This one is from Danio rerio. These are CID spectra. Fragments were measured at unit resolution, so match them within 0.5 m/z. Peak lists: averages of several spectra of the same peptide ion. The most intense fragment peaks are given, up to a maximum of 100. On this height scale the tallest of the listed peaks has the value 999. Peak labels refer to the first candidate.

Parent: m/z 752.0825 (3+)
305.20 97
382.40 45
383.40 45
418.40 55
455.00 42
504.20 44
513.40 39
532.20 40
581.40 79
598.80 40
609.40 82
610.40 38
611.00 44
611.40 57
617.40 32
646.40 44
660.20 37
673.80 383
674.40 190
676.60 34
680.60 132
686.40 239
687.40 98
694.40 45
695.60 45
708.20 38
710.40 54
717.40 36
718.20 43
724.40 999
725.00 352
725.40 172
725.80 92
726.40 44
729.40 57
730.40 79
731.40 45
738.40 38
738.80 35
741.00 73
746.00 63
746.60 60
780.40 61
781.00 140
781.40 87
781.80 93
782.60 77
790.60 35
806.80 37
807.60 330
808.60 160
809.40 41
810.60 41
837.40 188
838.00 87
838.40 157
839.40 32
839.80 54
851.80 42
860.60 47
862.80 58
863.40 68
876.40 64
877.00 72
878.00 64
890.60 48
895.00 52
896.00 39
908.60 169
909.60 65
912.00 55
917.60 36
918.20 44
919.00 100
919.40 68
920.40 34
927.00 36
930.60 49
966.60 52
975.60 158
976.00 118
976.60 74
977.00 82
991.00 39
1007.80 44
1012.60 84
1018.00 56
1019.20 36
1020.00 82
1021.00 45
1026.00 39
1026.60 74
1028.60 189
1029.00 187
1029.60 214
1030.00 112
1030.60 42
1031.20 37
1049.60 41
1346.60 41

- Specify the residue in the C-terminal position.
  Lysine (K)

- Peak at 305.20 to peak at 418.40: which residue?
  Here the gap is 113.20, a match for leucine or isoleucine (L/I) with its residue mass of 113.08.

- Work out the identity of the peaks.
  305.20 y3, 418.40 y4, 860.60 y8, 1346.60 y12, 673.80 y12²⁺, 724.40 y13²⁺, 781.00 y14²⁺, 837.40 y15²⁺, 895.00 y16²⁺, 930.60 y17²⁺, 1028.60 y19²⁺, 581.40 b6, 694.40 b7, 807.60 b8, 908.60 b9, 919.00 b17²⁺, 975.60 b18²⁺, 513.40 y5-H2O, 890.60 b9-H2O, 808.60 b8 isotope, 909.60 b9 isotope

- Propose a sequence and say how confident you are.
  VVPVADIITPNQFEAELLTGK 0.99

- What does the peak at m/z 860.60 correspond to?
  At m/z 860.60: y8, corresponding to the last 8 residues (EAELLTGK), charge 1+.

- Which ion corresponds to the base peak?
  The m/z 724.40 peak is y13²⁺, meaning the last 13 residues (TPNQFEAELLTGK), charge 2+.

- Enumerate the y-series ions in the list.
  y3, y4, y8, y12, y13, y14, y15, y16, y17 and y19.

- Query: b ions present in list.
  b6, b7, b8, b9, b17 and b18.